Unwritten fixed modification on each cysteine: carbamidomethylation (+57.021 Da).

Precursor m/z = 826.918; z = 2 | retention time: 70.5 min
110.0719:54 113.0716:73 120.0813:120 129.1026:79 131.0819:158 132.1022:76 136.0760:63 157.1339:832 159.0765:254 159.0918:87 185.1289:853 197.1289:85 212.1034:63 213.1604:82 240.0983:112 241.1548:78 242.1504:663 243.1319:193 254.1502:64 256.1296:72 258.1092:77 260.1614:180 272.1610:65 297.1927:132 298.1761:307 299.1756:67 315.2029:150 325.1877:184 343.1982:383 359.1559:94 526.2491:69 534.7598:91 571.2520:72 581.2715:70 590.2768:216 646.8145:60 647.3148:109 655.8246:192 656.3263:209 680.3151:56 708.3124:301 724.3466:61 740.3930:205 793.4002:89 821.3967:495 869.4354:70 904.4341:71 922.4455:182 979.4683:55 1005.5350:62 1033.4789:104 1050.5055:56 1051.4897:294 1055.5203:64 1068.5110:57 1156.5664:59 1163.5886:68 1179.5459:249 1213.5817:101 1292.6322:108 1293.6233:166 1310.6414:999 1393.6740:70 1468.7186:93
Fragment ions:
Imm-H 110.0719
int GT-CO 131.0819
y1 132.1022
a2 157.1339
int GT 159.0765
Imm-W 159.0918
b2 185.1289
int EQ-H2O 240.0983
b3 242.1504
y2-NH3 243.1319
int LGT-H2O 254.1502
int GTP 256.1296
int EQ 258.1092
y2 260.1614
int LGT 272.1610
a4 315.2029
b4-H2O 325.1877
b4 343.1982
int TEQ 359.1559
int PGTWE 571.2520
y11-H2O^2 646.8145
y11-NH3^2 647.3148
y11^2 655.8246
y11^2+i 656.3263
int PGTWEH 708.3124
y6 740.3930
y7 869.4354
b10 1050.5055
y8 1055.5203
y9 1156.5664
b11 1163.5886
y10 1213.5817
y11-H2O 1292.6322
y11-NH3 1293.6233
y11 1310.6414
b13 1393.6740
y13 1468.7186
Leading candidate: ALGTPGTWEHITEQI (98%)
Molecular formula: C74H113N19O24
Theoretical neutral mass: 1651.8206 Da
Explained intensity: 69%
Bonds covered: 12 of 14
Neutral mass: 1651.821 Da
Termini: one end was not made by the enzyme

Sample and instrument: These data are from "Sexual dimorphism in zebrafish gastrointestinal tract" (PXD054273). The origin of the sample is Danio rerio. GI tract homogenized in 1% SDS with sonication; proteins run ~2 cm into 12% SDS-PAGE, in-gel reduction, alkylation and trypsin digestion; peptides extracted with formic acid/acetonitrile; label-free LC-MS/MS on Q Exactive HF. Sample details: material: gastrointestinal tract. Digest: trypsin. Fragmentation by HCD; spectra measured on Q Exactive HF.